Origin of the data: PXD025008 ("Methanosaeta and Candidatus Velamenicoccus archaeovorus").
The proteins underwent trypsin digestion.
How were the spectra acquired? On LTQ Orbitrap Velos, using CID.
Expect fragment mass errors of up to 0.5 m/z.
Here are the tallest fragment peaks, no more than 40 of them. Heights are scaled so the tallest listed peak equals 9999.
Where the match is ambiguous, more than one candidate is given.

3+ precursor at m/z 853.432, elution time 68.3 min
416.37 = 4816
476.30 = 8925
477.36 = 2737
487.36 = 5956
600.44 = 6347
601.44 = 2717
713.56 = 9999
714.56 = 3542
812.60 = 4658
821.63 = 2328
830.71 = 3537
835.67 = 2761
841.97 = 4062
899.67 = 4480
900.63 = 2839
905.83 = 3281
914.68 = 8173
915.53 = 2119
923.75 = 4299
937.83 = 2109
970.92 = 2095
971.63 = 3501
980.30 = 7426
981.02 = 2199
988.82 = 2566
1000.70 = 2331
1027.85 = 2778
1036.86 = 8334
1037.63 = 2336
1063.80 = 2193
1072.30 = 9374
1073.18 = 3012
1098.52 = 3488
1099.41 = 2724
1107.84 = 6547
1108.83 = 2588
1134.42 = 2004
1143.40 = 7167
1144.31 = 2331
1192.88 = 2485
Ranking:
  SEM[Oxidation]GYTDQKPLEYTSVILAAAVR (99%)
Molecular formula: C112H180N28O38S; Calculated monoisotopic mass: 2557.2734 Da; Backbone bonds with an ion: 11 of 22; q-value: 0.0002; Neutral mass: 2557.274 Da; Residues whose order the peaks leave open: S1-T6, D7-Y13
Fragment matches: y7 = 713.56, b19++ = 1072.30, b18++ = 1036.86, b17++ = 980.30, b21++ = 1143.40, b20++ = 1107.84, y6 = 600.44, y5 = 487.36, y4 = 416.37, y8 = 812.60, y9 = 899.67, b16++ = 923.75, y7 13C = 714.56, b14++ = 830.71, y20++ or b20-H2O++ = 1098.52, y9 13C = 900.63, b18-H2O++ = 1027.85, y6 13C = 601.44, b22++ = 1192.88, y10 = 1000.70, b14-H2O++ = 821.63, y17++ = 937.83, b17-H2O++ = 970.92